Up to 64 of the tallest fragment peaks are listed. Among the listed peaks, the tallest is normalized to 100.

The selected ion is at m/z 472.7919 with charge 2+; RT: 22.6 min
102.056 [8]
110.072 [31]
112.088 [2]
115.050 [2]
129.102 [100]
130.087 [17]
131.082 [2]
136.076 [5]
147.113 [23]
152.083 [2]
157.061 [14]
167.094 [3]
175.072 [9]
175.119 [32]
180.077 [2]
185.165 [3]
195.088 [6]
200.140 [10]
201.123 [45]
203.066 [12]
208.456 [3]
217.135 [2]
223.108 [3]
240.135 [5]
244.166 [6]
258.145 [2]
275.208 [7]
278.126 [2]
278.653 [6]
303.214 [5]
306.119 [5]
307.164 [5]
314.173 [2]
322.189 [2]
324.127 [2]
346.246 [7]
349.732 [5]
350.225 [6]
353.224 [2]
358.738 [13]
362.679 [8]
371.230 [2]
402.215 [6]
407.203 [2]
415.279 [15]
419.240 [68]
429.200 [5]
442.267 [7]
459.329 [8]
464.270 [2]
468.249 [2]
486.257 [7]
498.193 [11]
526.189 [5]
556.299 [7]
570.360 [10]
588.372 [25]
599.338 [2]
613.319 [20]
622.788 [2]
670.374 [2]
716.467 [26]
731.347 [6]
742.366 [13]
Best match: DIKEIAKK
Conf.: confident, 99%
Mods: none
Formula: C42H77N11O13
Monoisotopic mass: 943.5702 Da
Precursor error: -1.0 ppm
Taxon: Homo sapiens
Observed mass: 943.569 Da
Fragment ions:
129.102 y1-H2O+
201.123 a2+
716.467 y6+
588.372 y5+
147.113 y1+
130.087 y1-NH3+
415.279 y7++
358.738 y6++
570.360 y5-H2O+
459.329 y4+
102.056 imm E
346.246 y3+
486.257 b4+
442.267 int KEIA
275.208 y2+
350.225 y6-NH3++
349.732 y6-H2O++
371.230 int IKE
670.374 b6+
468.249 b4-H2O+
599.338 b5+
314.173 int EIA

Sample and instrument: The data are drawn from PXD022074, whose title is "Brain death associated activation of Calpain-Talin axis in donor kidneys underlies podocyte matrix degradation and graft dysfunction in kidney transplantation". Taxon: Homo sapiens. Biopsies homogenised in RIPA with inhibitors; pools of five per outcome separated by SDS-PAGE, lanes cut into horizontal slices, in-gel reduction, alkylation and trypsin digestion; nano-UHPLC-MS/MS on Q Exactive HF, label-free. Experimental condition: run type: fraction series; material: kidney cortex biopsy, pooled; fraction: gel slice 15. The digesting enzyme was trypsin. Instrument used: Q Exactive HF.